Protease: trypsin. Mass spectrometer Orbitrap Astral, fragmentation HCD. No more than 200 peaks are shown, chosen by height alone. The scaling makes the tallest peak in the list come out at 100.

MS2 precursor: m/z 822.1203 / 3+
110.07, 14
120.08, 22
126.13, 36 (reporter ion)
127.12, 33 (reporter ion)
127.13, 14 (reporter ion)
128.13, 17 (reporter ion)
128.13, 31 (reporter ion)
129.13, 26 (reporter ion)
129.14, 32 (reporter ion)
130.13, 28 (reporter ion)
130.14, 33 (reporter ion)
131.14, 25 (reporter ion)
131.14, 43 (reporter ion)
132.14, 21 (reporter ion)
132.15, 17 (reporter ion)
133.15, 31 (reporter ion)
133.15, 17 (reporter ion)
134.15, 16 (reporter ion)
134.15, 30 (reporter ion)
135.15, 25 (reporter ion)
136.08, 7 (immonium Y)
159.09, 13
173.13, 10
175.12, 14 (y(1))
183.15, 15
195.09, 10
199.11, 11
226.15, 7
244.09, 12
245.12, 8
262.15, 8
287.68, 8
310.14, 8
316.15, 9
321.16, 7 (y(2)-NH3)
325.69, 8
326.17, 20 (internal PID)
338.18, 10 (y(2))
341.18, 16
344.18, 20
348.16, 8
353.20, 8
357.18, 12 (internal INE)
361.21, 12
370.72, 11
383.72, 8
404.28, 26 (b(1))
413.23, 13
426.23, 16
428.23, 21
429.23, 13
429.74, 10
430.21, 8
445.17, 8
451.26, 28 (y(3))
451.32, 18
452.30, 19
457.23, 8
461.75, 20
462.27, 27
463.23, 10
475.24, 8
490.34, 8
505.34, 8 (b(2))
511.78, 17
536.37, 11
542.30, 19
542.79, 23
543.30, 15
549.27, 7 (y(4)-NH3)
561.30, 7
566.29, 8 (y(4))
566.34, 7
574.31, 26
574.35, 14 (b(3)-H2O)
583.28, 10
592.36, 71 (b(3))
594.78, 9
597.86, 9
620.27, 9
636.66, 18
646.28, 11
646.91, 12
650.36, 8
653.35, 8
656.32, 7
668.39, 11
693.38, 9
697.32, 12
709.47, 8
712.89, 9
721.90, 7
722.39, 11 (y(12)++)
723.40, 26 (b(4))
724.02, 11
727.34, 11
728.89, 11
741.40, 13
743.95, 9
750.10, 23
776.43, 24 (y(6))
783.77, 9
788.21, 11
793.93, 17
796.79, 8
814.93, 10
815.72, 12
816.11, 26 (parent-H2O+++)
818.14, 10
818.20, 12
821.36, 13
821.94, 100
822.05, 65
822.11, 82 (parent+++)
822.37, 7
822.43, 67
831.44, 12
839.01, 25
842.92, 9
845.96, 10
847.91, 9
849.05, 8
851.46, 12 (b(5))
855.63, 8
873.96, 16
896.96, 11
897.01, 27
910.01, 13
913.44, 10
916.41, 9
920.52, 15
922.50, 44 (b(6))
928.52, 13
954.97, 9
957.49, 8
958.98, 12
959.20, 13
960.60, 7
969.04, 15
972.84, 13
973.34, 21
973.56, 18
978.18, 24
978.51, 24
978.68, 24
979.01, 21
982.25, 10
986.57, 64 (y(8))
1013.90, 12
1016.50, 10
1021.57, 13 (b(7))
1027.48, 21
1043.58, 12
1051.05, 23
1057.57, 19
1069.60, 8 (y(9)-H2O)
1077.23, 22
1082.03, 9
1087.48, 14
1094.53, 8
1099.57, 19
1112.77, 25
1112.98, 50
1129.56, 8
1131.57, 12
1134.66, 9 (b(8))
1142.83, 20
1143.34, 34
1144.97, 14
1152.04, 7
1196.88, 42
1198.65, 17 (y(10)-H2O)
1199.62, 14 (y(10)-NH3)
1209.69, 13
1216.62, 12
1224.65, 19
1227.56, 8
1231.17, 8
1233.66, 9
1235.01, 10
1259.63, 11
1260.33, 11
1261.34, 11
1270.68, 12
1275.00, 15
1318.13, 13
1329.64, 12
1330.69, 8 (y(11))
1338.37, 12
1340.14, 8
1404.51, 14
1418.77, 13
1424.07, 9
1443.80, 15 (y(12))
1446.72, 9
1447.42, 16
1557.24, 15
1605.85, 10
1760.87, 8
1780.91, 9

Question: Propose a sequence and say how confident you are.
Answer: [TMTpro]-VTSMQAVINETPLPIDLYR
P(correct): 99%
Alternatives: none close

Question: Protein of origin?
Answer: Teneurin-1 (TENM1, Q9UKZ4), residues 2048 to 2066; number of other genes with the same peptide: 1.

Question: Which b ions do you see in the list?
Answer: b1, b2, b3, b4, b5, b6, b7 and b8.

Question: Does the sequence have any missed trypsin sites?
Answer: Zero.